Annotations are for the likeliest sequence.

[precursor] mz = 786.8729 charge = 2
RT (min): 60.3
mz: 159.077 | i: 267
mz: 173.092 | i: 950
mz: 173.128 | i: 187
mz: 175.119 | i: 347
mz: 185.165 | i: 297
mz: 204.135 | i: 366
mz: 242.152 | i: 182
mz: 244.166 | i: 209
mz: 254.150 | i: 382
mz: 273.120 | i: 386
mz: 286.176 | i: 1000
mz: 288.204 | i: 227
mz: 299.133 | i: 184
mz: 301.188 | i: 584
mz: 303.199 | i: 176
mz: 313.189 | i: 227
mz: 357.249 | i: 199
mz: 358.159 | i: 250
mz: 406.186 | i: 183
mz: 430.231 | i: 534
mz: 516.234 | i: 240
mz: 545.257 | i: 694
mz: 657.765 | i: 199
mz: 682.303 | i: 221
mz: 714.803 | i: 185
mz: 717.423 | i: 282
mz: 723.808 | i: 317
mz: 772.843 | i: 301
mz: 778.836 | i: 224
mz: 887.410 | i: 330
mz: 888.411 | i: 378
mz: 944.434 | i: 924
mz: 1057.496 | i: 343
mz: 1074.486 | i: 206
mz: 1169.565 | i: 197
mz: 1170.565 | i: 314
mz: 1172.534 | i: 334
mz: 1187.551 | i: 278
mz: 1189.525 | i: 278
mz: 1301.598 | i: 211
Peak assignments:
m/z 175.119: y1
m/z 242.152: b2
m/z 288.204: y2
m/z 313.189: b3
m/z 888.411: y8
m/z 1189.525: y10
Call: LQAAWDAGNQDDIR
Confidence: 0.90
Chemical formula: C66H101N21O24
Theoretical neutral mass: 1571.7328 Da
Matched intensity: 12%
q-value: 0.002
Precursor neutral mass: 1571.731 Da

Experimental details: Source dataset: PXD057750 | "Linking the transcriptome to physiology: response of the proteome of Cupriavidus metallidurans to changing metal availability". Origin (species): Cupriavidus metallidurans CH34. Proteolysis: trypsin. Spectra were recorded on Orbitrap Exploris 480 using HCD fragmentation.